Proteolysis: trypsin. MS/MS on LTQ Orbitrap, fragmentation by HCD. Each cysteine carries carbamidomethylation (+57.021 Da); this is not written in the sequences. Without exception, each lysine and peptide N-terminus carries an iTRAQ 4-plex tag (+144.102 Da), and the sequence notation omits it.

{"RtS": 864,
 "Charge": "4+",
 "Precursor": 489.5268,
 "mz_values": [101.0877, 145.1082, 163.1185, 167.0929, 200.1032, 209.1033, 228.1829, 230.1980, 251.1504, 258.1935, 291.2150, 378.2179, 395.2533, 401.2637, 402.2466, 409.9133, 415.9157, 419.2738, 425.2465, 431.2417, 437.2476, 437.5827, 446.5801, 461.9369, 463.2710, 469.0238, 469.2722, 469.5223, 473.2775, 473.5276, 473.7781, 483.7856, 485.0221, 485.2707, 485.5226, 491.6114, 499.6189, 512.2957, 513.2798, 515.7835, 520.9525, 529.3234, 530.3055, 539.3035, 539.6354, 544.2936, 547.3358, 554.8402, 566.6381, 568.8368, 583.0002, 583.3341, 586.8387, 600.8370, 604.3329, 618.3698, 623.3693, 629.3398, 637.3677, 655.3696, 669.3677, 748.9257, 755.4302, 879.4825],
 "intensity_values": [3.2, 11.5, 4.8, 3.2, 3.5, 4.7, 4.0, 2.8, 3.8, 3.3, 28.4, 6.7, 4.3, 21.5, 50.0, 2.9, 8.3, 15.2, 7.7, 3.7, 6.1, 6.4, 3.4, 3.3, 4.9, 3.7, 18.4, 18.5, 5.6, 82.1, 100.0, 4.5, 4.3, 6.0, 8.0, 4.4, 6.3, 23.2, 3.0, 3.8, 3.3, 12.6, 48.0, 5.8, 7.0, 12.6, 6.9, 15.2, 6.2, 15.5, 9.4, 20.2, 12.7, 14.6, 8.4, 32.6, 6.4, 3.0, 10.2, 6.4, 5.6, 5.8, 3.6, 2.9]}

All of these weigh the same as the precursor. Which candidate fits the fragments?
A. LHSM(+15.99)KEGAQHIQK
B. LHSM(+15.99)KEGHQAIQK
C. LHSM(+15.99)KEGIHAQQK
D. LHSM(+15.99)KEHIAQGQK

Answer: C

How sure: almost certain, 99%
Assignments: 145.1082 -> intact tag | 230.1980 -> a1 | 258.1935 -> b1 | 291.2150 -> y1 | 378.2179 -> y5++ | 395.2533 -> b2 | 401.2637 -> y2-H2O | 402.2466 -> y2-NH3 | 419.2738 -> y2 | 446.5801 -> b9+++ | 463.2710 -> y7++ | 473.5276 -> p-CH4SO++++ | 473.7781 -> p-CH4SO++++ isotope | 485.0221 -> p-H2O++++ | 485.2707 -> p-NH3++++ | 485.5226 -> p-NH3++++ isotope | 515.7835 -> b6++ | 520.9525 -> y11+++ | 529.3234 -> y3-H2O | 530.3055 -> y3-NH3 | 544.2936 -> b7++ | 547.3358 -> y3 | 566.6381 -> y12+++ | 600.8370 -> b8++ | 618.3698 -> y4 | 669.3677 -> b9++ | 755.4302 -> y5